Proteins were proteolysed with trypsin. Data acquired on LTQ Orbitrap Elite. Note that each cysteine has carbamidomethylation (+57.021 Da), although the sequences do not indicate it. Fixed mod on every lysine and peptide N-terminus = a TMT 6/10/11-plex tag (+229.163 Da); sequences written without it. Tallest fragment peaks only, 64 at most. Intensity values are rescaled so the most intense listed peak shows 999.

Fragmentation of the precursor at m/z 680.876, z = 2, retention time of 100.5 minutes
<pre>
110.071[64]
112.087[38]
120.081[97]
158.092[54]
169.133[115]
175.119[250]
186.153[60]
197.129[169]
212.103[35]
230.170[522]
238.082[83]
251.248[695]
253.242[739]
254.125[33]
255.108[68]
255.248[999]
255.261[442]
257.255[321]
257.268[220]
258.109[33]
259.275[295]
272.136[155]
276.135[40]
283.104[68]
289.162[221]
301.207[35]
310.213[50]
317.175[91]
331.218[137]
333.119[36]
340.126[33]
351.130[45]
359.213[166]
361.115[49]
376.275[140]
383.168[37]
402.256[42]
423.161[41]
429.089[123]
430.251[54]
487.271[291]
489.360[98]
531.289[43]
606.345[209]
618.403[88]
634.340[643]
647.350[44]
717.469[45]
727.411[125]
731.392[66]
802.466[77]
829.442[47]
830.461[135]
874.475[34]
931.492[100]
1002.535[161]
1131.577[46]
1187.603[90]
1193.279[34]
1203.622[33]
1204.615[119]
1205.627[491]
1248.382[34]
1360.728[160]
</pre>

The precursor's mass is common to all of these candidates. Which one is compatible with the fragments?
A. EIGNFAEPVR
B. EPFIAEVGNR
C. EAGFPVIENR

The answer is C. Totals of matched b and y ions: 3 for A, 4 for B and 13 for C.

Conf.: confident
Peak annotations:
634.340 b4+
230.170 whole tag
487.271 b3+
175.119 y1+
289.162 y2+
606.345 a4+
359.213 b1+
1002.535 y9+
272.136 y2-NH3+
331.218 a1+
830.461 b6+
727.411 y6+
931.492 y8+
120.081 immonium F
802.466 a6+
731.392 b5+
430.251 b2+
158.092 y1-NH3+
310.213 internal-PVI
531.289 y4+
402.256 a2+
276.135 internal-AGF
112.087 immonium R-NH3
874.475 y7+